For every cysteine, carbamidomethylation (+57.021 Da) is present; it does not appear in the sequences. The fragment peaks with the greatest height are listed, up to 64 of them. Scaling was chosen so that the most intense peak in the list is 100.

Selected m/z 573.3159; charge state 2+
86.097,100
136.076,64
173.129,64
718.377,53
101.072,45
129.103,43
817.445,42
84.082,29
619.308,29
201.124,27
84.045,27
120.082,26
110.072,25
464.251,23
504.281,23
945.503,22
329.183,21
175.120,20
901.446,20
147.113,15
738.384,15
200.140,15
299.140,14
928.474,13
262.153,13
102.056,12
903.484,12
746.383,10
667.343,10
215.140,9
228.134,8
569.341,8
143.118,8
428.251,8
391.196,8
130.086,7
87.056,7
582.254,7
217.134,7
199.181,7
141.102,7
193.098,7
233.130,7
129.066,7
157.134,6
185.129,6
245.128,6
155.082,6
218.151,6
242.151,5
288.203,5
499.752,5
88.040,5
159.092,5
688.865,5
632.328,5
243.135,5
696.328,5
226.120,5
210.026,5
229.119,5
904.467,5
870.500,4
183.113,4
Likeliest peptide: SLQVVDLESR [0.99]
Modified residues: none | Formula: C48H84N14O18 | Intensity explained: 58% | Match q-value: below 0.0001 | From protein: Integrator complex assembly factor WDR73 (WDR73, Q6P4I2)
Marked peaks: y1 = 175.120, y2 = 262.153, y3 = 391.196, y4 = 504.281, y5 = 619.308, y6 = 718.377, y7 = 817.445, y8 = 945.503, b2 = 201.124, b3 = 329.183, b4 = 428.251, y2-NH3 = 245.128, y8-NH3 = 928.474, y8-H2O²⁺ = 464.251, b2-H2O = 183.113, a2 = 173.129, internal-QV-CO = 200.140, internal-LE-CO = 215.140, internal-QV = 228.134, internal-DL = 229.119, internal-LQ = 242.151, internal-LE = 243.135, Imm-E-H2O = 84.045, Imm-L/I = 86.097, Imm-D = 88.040, Imm-Q = 101.072, Imm-E = 102.056

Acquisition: The sample is from Homo sapiens. The sample: strain: HEK293T; material: cells; genotype: overexpression of Flag-tagged human RIPK1; treatment: anti-Flag pull-down of Flag-RIPK1; extract: anti-Flag immunoprecipitate, in-gel tryptic digest. Digested with trypsin. Data were collected with HCD fragmentation on Orbitrap Fusion.